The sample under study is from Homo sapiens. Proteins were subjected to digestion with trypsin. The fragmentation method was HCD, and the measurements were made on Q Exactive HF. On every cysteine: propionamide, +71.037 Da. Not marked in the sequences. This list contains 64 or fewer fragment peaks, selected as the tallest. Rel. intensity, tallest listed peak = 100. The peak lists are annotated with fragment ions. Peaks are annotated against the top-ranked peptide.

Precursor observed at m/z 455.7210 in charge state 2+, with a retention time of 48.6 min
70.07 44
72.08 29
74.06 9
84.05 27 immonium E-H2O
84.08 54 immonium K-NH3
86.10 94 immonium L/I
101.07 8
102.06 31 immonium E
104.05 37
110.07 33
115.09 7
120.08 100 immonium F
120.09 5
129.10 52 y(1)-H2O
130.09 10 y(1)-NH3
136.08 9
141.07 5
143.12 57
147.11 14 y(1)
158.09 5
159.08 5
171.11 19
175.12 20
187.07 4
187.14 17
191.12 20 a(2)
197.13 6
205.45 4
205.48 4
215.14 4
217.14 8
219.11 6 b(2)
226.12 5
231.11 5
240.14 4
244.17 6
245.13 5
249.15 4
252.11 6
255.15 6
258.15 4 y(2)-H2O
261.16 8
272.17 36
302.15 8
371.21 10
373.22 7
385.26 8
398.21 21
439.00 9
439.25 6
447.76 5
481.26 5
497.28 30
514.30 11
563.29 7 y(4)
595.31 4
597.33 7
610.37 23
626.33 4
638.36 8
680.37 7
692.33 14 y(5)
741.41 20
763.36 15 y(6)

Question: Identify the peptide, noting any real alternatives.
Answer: {"FAECLEK": 0.98}

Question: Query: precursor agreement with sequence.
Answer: The m/z should be 455.7206 in theory, so the error is +0.9 ppm.

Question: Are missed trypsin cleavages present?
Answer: None present.